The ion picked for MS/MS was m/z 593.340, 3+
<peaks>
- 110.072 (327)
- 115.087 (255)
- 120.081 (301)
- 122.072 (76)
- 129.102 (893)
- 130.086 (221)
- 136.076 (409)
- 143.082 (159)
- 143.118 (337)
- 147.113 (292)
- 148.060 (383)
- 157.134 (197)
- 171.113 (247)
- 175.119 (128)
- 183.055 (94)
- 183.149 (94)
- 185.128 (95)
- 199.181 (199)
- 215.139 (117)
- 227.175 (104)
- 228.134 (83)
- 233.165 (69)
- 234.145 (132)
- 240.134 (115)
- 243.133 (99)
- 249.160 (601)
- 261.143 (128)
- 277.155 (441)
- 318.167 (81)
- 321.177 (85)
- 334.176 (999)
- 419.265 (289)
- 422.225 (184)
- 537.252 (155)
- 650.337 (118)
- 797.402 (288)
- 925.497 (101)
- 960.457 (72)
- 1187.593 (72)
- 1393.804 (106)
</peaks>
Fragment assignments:
147.113	y1 +K
234.145	y2 +S
321.177	y3 +S
422.225	y4 +T
537.252	y5 +D
650.337	y6 +I
797.402	y7 +F
925.497	y8 +K
1393.804	y12
143.082	b2 +AA
129.102	y1-H2O
130.086	y1-NH3
115.087	a2
120.081	immonium F
Matches:
1) AALEKINLKFIDTSSK (confidence 0.99)
Mods: none
Chemical formula: C80H136N20O25
Monoisotopic mass: 1776.9985 Da
Backbone bonds with an ion: 10 of 15
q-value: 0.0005
Residues whose order the peaks leave open: L3-E4, K5-L8

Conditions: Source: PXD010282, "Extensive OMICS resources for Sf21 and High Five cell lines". The study's record names Spodoptera frugiperda and Trichoplusia ni. Proteins were cut into peptides with trypsin. Processing: isotope clusters collapsed and converted to charge 1; other peaks left as measured.